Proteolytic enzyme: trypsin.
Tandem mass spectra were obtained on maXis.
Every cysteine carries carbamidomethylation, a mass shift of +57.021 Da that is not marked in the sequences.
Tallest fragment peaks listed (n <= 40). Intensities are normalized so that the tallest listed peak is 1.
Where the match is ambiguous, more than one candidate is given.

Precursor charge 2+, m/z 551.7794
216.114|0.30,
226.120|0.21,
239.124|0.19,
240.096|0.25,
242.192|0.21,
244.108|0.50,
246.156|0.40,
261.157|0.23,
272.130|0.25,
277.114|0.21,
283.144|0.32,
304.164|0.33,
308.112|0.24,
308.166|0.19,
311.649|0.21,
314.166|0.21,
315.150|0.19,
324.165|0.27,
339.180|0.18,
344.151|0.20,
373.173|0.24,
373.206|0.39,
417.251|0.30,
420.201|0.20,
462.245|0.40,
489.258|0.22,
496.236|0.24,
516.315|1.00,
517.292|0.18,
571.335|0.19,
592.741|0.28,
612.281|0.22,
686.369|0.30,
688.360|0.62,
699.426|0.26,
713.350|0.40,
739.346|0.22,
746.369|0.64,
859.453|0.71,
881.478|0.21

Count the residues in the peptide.
Residue count: 9.

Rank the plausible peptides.
GWIDDVLER
Confidence: confident
Close rivals: n/a

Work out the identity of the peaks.
216.114,a2
244.108,b2
304.164,y2
339.180,b3-H2O
417.251,y3
516.315,y4
746.369,y6
859.453,y7

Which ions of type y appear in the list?
y2, y3, y4, y6 and y7.

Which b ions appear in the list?
b2.